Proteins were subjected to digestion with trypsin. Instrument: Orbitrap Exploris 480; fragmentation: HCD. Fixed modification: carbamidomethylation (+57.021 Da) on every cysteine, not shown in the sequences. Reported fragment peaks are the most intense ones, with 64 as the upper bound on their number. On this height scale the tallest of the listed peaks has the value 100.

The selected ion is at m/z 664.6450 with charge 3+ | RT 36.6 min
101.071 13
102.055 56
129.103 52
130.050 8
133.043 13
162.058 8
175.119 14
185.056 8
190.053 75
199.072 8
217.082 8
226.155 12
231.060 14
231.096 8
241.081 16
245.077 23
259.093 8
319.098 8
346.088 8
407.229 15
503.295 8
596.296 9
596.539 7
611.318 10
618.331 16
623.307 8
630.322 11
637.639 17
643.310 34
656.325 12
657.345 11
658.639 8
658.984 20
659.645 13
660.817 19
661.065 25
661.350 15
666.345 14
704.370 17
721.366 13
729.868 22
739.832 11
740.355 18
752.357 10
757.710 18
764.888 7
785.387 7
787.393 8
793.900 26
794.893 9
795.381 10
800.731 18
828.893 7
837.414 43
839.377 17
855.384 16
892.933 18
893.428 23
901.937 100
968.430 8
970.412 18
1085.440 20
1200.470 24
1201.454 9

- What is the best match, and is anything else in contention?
  (ac)-M(ox)ESQQANREELDEKAR (prob. 99%)

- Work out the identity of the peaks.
  901.937: y15^2; 190.053: b1; 102.055: imm E; 837.414: y14^2; 643.310: precursor-CH4SO^3; 793.900: y13^2; 893.428: y15-NH3^2; 729.868: y12^2; 892.933: y15-H2O^2; 175.119: y1; 101.071: imm Q; 630.322: y10^2; 658.639: precursor-H2O^3; 503.295: y4; 162.058: a1; 319.098: b2; 785.387: y13-NH3^2

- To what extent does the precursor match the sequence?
  Calculation gives m/z 664.6411, hence an error of +5.9 ppm.